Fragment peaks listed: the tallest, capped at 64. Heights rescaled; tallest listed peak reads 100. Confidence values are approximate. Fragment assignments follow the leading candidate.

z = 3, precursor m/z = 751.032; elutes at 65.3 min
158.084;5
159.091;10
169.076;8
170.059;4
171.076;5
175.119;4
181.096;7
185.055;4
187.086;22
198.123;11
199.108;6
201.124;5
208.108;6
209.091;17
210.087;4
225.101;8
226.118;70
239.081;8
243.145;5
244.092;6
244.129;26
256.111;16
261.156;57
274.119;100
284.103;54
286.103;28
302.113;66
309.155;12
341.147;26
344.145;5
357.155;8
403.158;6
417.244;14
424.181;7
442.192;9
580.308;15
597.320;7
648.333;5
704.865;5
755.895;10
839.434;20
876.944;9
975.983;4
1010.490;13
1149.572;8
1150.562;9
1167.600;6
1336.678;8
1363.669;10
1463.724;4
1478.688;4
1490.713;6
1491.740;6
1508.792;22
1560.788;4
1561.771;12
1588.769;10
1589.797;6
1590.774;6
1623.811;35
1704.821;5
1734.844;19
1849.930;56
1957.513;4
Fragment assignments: 261.16 [y2 +NK], 417.24 [y4 +GV], 580.31 [y5 +Y], 1010.49 [y9], 1508.79 [y13], 1623.81 [y14 +D], 302.11 [b2 +DW], 403.16 [b3 +T], 243.15 [y2-H2O], 244.13 [y2-NH3], 1149.57 [y10-NH3], 1491.74 [y13-NH3], 1734.84 [y15-NH3], 284.10 [b2-H2O], 274.12 [a2], 181.10 [TP-H2O internal], 198.12 [PQ-CO internal], 199.11 [TP internal], 226.12 [PQ internal], 244.09 [QD internal], 341.15 [PQD internal], 442.19 [TPQD internal], 159.09 [imm(W)]
Candidate: DWTPQDTIQRPTTMYGVNK (0.90)
PTMs: none
Chemical formula: C98H151N27O32S
Calculated mass: 2250.0739 Da
Share of listed intensity explained: 61%
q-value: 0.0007
Protein match: 3-beta hydroxysteroid dehydrogenase/isomerase family protein (BG04_3850, A0A0B6A6U8)
Position in protein: 127-145
Organism: Priestia megaterium
Precursor neutral mass: 2250.074 Da
Residues whose order the peaks leave open: D1-W2, P4-Q5, T7-R10, P11-M14, G16-V17, N18-K19

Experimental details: The sample was prepared from Priestia megaterium NBRC 15308 = ATCC 14581. Conditions of this sample: strain: NBRC 15308 (ATCC 14581). The digestion used trypsin. Acquisition was done on Q Exactive.